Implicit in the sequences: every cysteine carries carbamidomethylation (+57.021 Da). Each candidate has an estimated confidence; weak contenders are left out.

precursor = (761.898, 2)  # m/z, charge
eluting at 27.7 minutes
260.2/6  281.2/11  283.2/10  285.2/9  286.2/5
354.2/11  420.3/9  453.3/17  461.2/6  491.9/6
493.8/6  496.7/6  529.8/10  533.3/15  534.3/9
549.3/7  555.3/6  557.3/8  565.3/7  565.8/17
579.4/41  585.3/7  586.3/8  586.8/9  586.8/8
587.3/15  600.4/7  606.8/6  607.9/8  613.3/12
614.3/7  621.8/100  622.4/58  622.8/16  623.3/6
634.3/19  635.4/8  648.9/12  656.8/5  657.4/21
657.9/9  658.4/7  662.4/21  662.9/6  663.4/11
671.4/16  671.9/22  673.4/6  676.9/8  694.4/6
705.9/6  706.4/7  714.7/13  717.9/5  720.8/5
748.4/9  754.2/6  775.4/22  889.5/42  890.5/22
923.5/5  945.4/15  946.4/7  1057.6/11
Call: YGKAIELNPANAVY
Probability correct: 0.99
Other contenders: nothing close
Theoretical neutral mass: 1521.7827 Da
Matched intensity: 37%
Cleavages seen: 8 of 13
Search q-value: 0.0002
Protein: Small glutamine-rich tetratricopeptide repeat-containing protein alpha (SGTA, O43765)
Position in protein: 114-127
Species: Homo sapiens
Measured neutral mass: 1521.781 Da
Order taken from the database: Y1-A4, P9-A10, V13-Y14
Identified fragments:
281.2,y(2)
420.3,b(4)
533.3,b(5)
586.3,b(11)(2+)
621.8,b(12)(2+)
634.3,y(6)
635.4,y(6) M+1
662.4,b(6)
671.4,b(13)(2+) or y(13)-H2O(2+)
748.4,y(7)
775.4,b(7)
889.5,b(8)
890.5,b(8) M+1
1057.6,b(10)

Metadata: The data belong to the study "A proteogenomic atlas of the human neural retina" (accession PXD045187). Derived from Homo sapiens. Proteogenomic atlas of the healthy human neural retina, combining long-read RNA sequencing, whole-genome sequencing and shotgun proteomics to find novel transcript and protein isoforms. Neural retina from three donors without visual impairment was digested with several proteases to maximise coverage and searched against a custom database of predicted novel open reading frames. The sample: material: neural retina; clinical group: healthy (no visual impairment). The digest was prepared with chymotrypsin. Recorded on timsTOF Pro 2. Fragment masses are of low resolution, good to about 0.5 m/z.